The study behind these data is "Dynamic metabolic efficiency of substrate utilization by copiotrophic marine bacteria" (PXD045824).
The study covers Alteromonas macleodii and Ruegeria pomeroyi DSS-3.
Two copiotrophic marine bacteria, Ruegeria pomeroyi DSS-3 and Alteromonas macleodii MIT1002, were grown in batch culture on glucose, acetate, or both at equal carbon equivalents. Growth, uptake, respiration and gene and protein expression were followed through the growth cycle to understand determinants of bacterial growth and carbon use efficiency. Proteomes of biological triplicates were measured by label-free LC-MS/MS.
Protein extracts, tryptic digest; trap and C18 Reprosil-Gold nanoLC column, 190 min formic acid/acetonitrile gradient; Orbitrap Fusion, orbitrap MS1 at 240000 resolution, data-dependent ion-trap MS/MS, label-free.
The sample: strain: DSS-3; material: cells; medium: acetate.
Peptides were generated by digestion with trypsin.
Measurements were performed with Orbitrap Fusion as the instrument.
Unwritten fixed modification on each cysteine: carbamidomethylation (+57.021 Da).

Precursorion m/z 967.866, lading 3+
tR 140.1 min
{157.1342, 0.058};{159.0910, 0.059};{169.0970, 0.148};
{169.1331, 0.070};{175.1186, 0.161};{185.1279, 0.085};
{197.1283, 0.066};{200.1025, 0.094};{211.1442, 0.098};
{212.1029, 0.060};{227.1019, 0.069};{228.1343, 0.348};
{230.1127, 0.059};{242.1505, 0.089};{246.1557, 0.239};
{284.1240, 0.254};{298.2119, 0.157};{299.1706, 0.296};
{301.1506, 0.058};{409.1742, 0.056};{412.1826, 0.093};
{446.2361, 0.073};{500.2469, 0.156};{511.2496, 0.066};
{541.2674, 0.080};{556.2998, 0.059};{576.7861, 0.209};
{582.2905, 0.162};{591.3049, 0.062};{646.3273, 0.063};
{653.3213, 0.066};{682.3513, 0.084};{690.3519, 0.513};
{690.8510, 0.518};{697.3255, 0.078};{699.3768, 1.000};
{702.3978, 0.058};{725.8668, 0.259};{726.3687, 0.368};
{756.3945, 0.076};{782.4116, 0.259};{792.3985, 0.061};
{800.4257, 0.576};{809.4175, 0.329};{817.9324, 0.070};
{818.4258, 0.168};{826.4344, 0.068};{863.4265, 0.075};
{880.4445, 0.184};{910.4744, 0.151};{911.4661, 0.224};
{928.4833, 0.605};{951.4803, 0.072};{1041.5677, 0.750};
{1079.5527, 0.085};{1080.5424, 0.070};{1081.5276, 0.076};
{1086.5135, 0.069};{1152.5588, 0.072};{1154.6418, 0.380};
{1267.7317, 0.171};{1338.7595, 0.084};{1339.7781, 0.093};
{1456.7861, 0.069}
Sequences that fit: {"INAPADQVAAQTQAALAILIQTPGVAEAR": 0.99}
Formula: C126H213N37O41; Matched intensity: 67%; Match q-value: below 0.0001; Species: Ruegeria pomeroyi; Stretches of unproven order: I1-N2, P4-D6, Q7-V8, T12-L16, P23-V25, A26-E27
Peaks accounted for: 175.1186 y1, 246.1557 y2, 446.2361 y4, 699.3768 y7, 800.4257 y8, 928.4833 y9, 1041.5677 y10, 1154.6418 y11, 1267.7317 y12, 1338.7595 y13, 228.1343 b2, 299.1706 b3, 582.2905 b6, 809.4175 b8, 880.4445 b9, 951.4803 b10, 1079.5527 b11, 682.3513 y7-NH3, 782.4116 y8-H2O, 910.4744 y9-H2O, 911.4661 y9-NH3, 792.3985 b8-NH3, 863.4265 b9-NH3, 157.1342 int(AL-CO), 169.0970 int(AP), 185.1279 int(AL), 200.1025 int(AQ), 212.1029 int(QT-H2O), 230.1127 int(QT), 242.1505 int(IQ), 284.1240 int(PAD), 298.2119 int(LAI), 301.1506 int(AQT), 412.1826 int(PADQ), 511.2496 int(PADQV)